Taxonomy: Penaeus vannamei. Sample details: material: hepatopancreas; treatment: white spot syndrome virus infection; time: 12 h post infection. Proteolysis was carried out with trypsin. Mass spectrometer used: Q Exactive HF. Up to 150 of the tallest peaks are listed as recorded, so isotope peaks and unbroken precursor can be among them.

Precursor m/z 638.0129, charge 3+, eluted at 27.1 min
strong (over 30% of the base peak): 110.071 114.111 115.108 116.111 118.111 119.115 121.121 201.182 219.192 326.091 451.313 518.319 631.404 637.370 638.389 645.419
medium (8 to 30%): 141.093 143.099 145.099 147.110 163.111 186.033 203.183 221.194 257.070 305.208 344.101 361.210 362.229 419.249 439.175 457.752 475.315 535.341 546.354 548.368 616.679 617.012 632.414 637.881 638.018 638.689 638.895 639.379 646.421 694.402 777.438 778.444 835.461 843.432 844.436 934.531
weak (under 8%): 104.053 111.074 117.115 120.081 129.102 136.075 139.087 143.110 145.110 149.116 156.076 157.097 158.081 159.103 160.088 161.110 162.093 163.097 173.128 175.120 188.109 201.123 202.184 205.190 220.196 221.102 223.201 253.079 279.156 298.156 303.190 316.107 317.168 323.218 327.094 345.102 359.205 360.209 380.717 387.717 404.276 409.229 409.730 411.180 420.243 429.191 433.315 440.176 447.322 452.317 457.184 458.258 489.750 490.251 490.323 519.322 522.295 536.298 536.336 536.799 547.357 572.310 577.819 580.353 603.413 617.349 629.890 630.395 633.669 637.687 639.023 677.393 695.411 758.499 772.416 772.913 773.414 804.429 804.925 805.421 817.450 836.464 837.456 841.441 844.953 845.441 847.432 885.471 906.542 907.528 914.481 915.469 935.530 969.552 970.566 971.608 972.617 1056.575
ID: [+304.2054]-GLAMTGVHM[+15.9949]GGEK[+304.2054] 99%
Modified residues: an iTRAQ 8-plex tag on the N-terminus, oxidation on M9 and an iTRAQ 8-plex tag on K13; Precursor error: +0.1 ppm; Share of listed intensity explained: 40%; Bonds covered: 10 of 12; Precursor neutral mass: 1911.017 Da; Order taken from the database: T5-G6
Identified fragments: imm. M 104.053, imm. H 110.071, imm. H isotope 111.074, reporter 114.111, reporter 115.108, reporter 116.111, reporter 117.115, reporter 118.111, reporter 119.115, reporter 121.121, b1 362.229, a2 447.322, y1 451.313, y1 isotope 452.317, y6-CH4SO++ 457.752, y6-CH4SO++ isotope 458.258, b2 475.315, y6++ 489.750, y6++ isotope 490.251, b8++ 536.298, b8++ isotope 536.799, b3 546.354, b3 isotope 547.357, y2 580.353, precursor-CH4SO+++ 616.679, precursor-CH4SO+++ isotope 617.012, precursor-CH4SO+++ 2nd isotope 617.349, b4 677.393, y4 694.402, y4 isotope 695.411, y5-CH4SO 777.438, y5-CH4SO isotope 778.444, b6-H2O 817.450, b6 835.461, b6 isotope 836.464, y5 841.441, b7 934.531, b7 isotope 935.530